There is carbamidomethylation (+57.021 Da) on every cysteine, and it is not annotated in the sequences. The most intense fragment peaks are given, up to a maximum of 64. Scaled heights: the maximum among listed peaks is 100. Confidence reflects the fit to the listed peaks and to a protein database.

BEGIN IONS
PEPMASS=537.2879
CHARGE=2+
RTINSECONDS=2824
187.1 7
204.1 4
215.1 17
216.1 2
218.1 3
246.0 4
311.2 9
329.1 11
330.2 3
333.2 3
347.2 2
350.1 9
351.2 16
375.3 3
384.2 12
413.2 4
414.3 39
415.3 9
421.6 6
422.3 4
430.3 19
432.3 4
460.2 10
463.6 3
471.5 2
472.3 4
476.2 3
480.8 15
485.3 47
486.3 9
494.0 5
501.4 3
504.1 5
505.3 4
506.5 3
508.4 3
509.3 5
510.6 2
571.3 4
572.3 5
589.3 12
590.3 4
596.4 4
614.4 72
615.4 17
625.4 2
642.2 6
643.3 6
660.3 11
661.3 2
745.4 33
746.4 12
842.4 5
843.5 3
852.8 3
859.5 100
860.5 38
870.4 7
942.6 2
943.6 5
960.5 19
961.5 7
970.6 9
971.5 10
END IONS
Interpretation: ITNMEAPLGK - 0.99
Calculated monoisotopic mass: 1072.5587 Da
Intensity explained: 78%
Bonds covered: 7 of 9
From protein: Pyrimidine-nucleoside phosphorylase (deoA, Q601A4)
Residues: 236-245
Precursor neutral mass: 1072.561 Da
Order taken from the database: P7-L8, G9-K10
Peak annotations: 859.5 y8; 614.4 y6; 485.3 y5; 414.3 y4; 860.5 y8 M+1; 745.4 y7; 430.3 y8++; 960.5 y9; 215.1 b2; 615.4 y6 M+1; 480.8 y9++; 746.4 y7 M+1; 589.3 b5; 660.3 b6; 329.1 b3; 460.2 b4; 486.3 y5 M+1; 311.2 b3-H2O; 415.3 y4 M+1; 961.5 y9 M+1; 870.4 b8; 643.3 b6-NH3; 642.2 b6-H2O; 943.6 y9-NH3; 572.3 b5-NH3; 596.4 y6-H2O; 571.3 b5-H2O; 432.3 a4; 204.1 y2; 590.3 b5 M+1; 661.3 b6 M+1

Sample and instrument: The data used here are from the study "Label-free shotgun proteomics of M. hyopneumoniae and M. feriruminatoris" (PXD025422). Species listed for the study: Mesomycoplasma hyopneumoniae 232 and Mycoplasma feriruminatoris. The sample: strain: 232; material: cells; medium: Hayflick medium without glucose with 0.5% sodium pyruvate; time: 48 h growth. Proteins were proteolysed with trypsin. Spectra were recorded on LTQ Orbitrap Velos using CID fragmentation. Fragment masses are of low resolution, good to about 0.5 m/z.